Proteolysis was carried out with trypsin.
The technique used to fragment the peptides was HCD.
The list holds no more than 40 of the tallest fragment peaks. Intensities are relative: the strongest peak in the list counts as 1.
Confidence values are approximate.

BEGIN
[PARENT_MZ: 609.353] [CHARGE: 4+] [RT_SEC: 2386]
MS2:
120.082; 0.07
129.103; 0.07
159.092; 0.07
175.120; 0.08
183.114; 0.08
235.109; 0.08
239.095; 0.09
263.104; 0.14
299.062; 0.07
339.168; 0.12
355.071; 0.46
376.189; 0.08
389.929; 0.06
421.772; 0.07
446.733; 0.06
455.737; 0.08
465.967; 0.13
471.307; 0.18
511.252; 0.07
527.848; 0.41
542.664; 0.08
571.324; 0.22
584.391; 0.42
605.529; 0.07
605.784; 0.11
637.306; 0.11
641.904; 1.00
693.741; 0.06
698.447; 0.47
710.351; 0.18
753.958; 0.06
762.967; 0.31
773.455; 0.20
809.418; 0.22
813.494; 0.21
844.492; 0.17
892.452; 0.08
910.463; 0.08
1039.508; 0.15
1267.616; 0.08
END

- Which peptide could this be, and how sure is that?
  {"[Gln->pyro-Glu]-QVQQKDVTEIDILVKNRGVLR": 0.99}

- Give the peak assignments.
  y1	175.120
a2	183.114
b3	339.168
y10^3	389.929
y7^2	421.772
b8-18^2	446.733
b8^2	455.737
y12^3	465.967
y8^2	471.307
b9-18^2	511.252
y9^2	527.848
y14^3	542.664
y10^2	584.391
y11^2	641.904
y12^2	698.447
b6	710.351
y13-18^2	753.958
y13^2	762.967
b7	809.418
y14^2	813.494
b8-18	892.452
b8	910.463
b9	1039.508
b11	1267.616

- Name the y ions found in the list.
  y1, y7, y8, y9, y10, y11, y12, y13 and y14.

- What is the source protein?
  Glycoprotein integral membrane protein 1 (GINM1, Q9NU53), residues 143 to 163.

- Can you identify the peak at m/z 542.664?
  m/z 542.664 = y14^3; the last 14 residues (TEIDILVKNRGVLR), charge 3+.